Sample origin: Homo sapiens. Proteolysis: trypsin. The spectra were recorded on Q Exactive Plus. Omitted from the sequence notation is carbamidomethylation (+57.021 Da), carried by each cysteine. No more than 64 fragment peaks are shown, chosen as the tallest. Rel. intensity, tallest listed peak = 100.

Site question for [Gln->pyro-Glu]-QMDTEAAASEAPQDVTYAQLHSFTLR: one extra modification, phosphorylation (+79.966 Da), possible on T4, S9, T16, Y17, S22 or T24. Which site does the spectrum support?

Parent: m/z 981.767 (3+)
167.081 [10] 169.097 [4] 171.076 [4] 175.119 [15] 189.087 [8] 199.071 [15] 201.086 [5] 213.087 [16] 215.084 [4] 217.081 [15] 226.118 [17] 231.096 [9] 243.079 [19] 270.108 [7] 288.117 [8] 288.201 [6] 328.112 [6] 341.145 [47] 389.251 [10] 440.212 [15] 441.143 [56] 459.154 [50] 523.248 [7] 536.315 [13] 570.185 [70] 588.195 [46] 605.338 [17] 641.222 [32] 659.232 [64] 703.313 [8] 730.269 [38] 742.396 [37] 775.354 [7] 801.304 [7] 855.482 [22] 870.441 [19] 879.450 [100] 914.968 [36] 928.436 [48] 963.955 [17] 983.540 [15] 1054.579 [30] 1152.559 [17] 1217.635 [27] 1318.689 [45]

On the basis of y3 at 389.251 and y4 at 536.315, the site that fits is S22, not T24. Putting the modification on S22 matches y5 at 703.313 and y9 at 1152.559; putting it on Y17 does not. The modification must be on S22, not on T16, to fit y5 at 703.313 and y9 at 1152.559. It is on S22, making the peptide [Gln->pyro-Glu]-QMDTEAAASEAPQDVTYAQLHS[Phospho]FTLR.

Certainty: confident, 99%
Peak annotations: 879.45 (y15-H3PO4^2); 570.19 (b5-H2O); 659.23 (b6); 441.14 (b4-H2O); 459.15 (b4); 928.44 (y15^2); 341.15 (internal PQD); 588.20 (b5); 1318.69 (y11-H3PO4); 730.27 (b7); 742.40 (y6-H3PO4); 914.97 (y16-H3PO4^2); 641.22 (b6-H2O); 1054.58 (y9-H3PO4); 1217.64 (y10-H3PO4); 855.48 (y7-H3PO4); 243.08 (b2); 226.12 (internal PQ); 1152.56 (y9); 605.34 (y5-H3PO4); 963.96 (y16^2); 213.09 (internal TE-H2O); 983.54 (y8-H3PO4); 199.07 (internal DT-H2O); 217.08 (internal DT); 175.12 (y1); 440.21 (internal PQDV); 536.32 (y4); 389.25 (y3); 231.10 (internal TE); 189.09 (internal DT-CO); 703.31 (y5); 288.12 (internal ASE); 270.11 (internal ASE-H2O); 801.30 (b8); 288.20 (y2); 201.09 (internal EA); 169.10 (internal AP); 215.08 (a2)